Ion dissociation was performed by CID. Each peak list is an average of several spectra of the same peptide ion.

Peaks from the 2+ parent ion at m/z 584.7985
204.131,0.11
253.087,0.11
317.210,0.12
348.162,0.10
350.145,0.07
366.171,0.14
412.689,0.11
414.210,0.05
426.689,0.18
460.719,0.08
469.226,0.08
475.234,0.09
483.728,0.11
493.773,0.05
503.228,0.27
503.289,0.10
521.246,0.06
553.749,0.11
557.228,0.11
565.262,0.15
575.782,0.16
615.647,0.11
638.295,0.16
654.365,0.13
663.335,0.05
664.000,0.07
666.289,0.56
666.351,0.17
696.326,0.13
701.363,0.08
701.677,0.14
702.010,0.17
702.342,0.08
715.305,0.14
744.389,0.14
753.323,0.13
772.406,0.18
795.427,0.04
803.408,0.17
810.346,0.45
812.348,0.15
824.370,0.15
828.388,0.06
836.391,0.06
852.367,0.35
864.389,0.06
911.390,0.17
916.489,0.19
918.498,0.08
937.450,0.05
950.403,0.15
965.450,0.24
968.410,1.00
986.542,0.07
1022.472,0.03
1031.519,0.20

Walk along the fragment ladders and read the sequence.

A precursor at m/z 584.7985 with charge 2+ means a neutral mass of 1167.582 Da.

y ladder from the C-terminus, baseline water + proton = 19.018:
y2 204.131: +185.113 = a gap that could be G + K
y3 317.210: +113.079 = L/I
y4 503.289: +186.079 = W
y5 666.351: +163.062 = Y
y6 803.408: +137.057 = H
y7 916.489: +113.081 = L/I
y8 1031.519: +115.030 = D
MH+ - last y ion: 137.07 = H

In the b series, reading runs from the N-terminus and begins at a proton (1.007):
b2 253.087: +252.080 = a gap that could be D + H
b3 366.171: +113.084 = L/I
b4 503.228: +137.057 = H
b5 666.289: +163.061 = Y
b6 852.367: +186.078 = W
b7 965.450: +113.083 = L/I
b8 1022.472: +57.022 = G
What is left from the last b ion to MH+ less water: 128.11 = K

The spectrum matches HDIHYWIGK, whose calculated mass is 1167.583 Da. These steps cannot tell L from I.

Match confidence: 99%
Explained peaks: 204.131 y(2); 317.210 y(3); 503.289 y(4); 666.351 y(5); 803.408 y(6); 916.489 y(7); 1031.519 y(8); 253.087 b(2); 366.171 b(3); 503.228 b(4); 666.289 b(5); 852.367 b(6); 426.689 b(6)^2; 965.450 b(7); 1022.472 b(8); 348.162 b(3)-18; 475.234 a(4); 638.295 a(5); 824.370 a(6); 937.450 a(7); 575.782 parent-18^2; 414.210 internal IHY